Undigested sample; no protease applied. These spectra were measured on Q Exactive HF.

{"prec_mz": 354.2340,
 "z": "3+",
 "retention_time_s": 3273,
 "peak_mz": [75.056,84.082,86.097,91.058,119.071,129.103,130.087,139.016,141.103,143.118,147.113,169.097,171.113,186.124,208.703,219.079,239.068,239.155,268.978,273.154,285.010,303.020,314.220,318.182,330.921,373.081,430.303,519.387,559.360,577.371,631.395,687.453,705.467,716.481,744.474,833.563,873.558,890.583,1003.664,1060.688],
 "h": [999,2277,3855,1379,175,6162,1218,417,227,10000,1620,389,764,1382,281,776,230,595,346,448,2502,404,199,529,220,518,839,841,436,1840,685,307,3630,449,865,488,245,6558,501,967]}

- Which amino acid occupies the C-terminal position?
  That is lysine (K).

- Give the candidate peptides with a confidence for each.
  GIGKKFGLLK
Probability: 99%

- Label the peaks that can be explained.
  84.082 immonium K-17
86.097 immonium L/I
129.103 y1-18
130.087 y1-17
143.118 a2
147.113 y1
171.113 b2
186.124 GK internal
314.220 GKK internal
318.182 FGL internal
430.303 y4
577.371 y5
631.395 b6
705.467 y6
833.563 y7
873.558 y8-17
890.583 y8
1003.664 y9
1060.688 p